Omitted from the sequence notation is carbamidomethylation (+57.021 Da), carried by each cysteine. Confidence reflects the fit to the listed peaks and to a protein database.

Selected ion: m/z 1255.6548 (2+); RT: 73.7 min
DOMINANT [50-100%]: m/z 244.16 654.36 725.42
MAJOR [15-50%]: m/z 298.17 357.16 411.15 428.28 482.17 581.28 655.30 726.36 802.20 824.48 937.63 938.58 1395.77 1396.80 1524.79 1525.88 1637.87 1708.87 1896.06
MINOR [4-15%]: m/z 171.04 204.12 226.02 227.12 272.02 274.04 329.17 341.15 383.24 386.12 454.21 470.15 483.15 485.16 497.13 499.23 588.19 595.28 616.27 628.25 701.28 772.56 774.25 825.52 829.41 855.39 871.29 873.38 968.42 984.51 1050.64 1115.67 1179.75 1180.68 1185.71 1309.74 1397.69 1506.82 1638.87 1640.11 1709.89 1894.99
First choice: AVTSEGAGEALESEEILVAPEALPK (0.90)
Mods: none
Precursor error: +6.0 ppm
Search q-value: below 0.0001
From protein: Immunoglobulin-like and fibronectin type III domain-containing protein 1 (IGFN1, Q86VF2)
Position in protein: 721-745
Protein's organism: Homo sapiens
Measured neutral mass: 2509.295 Da
Assigned peaks: y3 (357.16), y4 (428.28), y6 (654.36), y7 (725.42), y8 (824.48), y9 (937.63), y10 (1050.64), y11 (1179.75), y13 (1395.77), y14 (1524.79), y15 (1637.87), y16 (1708.87), y18 (1894.99), b2 (171.04), b3 (272.02), b7 (616.27), b9 (802.20), b10 (873.38), y2-NH3 (227.12), y4-NH3 (411.15), y14-H2O (1506.82), b4-H2O (341.15), b5-H2O (470.15), b10-H2O (855.39), b11-H2O (968.42), y2 or a3 (244.16), y6 13C (655.30), y7 13C (726.36), y8 13C (825.52), y9 13C (938.58), y13 13C (1396.80), y15 13C (1638.87), y16 13C (1709.89)

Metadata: The sample was obtained from Homo sapiens. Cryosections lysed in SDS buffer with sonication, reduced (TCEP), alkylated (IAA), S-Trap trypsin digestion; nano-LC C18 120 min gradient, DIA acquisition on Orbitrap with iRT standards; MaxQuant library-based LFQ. Sample details: material: skeletal muscle biopsy; clinical group: healthy (no neuromuscular disorder); extract: whole tissue protein lysate, tryptic digest. The peptides come from proteins digested with trypsin. Spectra were acquired by HCD fragmentation; the instrument was Orbitrap Fusion Lumos. Fragment masses are of low resolution, good to about 0.5 m/z.